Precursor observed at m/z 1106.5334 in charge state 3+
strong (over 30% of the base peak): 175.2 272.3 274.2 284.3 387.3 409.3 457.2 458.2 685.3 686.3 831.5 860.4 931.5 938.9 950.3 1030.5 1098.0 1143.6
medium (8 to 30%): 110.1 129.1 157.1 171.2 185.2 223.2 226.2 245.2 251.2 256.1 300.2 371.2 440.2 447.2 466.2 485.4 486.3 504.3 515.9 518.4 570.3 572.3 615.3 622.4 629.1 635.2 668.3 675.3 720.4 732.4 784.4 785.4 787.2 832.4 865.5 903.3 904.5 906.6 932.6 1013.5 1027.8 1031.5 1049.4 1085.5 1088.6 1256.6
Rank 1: DGSEDPWYVVDKDVENNVLIVAQGHEHPR
Certainty: 99%
Close rivals: none found
Modified residues: none
Observed mass: 3316.578 Da
Residues the ladder does not order: D1-D5, P6-W7, D11-V18, H25-E26
Fragment ions:
ion	m/z
y1+	175.2
y2+	272.3
y3+	409.3
y5+	675.3
y6+	732.4
y7+	860.4
y8+	931.5
y8++	466.2
y9+	1030.5
y9++	515.9
y10+	1143.6
y10++	572.3
y11+	1256.6
y11++	629.1
y19++	1085.5
y24+++	938.9
b5+	504.3
b7+	787.2
b8+	950.3
b9+	1049.4
y1-H2O+	157.1
b4-H2O+	371.2
y16++ or y23+++	906.6
Imm-H	110.1
y8+ 13C	932.6

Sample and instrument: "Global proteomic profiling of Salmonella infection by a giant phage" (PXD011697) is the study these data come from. The sample was prepared from Salmonella phage SPN3US. Conditions of this sample: material: cells; medium: M9CA medium with glucose. Proteins were proteolysed with trypsin. The instrument in this experiment was Orbitrap Fusion Lumos. Fragment masses are of low resolution, good to about 0.5 m/z.